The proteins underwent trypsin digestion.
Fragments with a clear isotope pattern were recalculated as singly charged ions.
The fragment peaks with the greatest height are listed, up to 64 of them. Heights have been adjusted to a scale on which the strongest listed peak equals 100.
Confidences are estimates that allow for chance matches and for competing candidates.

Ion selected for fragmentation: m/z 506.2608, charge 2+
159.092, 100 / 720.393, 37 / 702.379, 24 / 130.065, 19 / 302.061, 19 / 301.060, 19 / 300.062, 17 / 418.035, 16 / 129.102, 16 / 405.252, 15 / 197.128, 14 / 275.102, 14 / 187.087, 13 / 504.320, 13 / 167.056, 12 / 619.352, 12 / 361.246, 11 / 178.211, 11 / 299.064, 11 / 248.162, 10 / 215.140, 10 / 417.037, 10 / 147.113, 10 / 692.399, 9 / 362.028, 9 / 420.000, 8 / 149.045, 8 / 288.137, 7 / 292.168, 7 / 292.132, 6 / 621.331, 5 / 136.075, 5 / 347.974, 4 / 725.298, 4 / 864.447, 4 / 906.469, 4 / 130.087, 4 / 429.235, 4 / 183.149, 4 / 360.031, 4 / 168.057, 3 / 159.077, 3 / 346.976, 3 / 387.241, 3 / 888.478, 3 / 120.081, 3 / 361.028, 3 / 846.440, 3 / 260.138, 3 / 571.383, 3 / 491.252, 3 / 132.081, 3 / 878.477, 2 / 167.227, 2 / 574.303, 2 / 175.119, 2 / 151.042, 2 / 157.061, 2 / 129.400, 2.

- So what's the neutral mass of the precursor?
  The neutral mass is 1010.507 Da, from (m/z − 1.00728) × 2.

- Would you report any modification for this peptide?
  The answer is no.

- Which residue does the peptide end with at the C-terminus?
  S (serine).

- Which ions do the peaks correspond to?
  136.075  Imm-Y
159.092  Imm-W
292.132  y2
292.168  b2
387.241  b3-H2O
405.252  b3
429.235  int(IVDT)
491.252  int(YIVD)
504.320  b4
619.352  b5
692.399  a6
702.379  b6-H2O
720.393  b6
878.477  a7
888.478  b7-H2O
906.469  b7

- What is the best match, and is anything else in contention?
  1) KYIVDTWS - secure, 99%

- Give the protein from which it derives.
  Methionine synthase reductase (LOC113505823, A0A7E5WWD1, Trichoplusia ni), residues 465 to 472.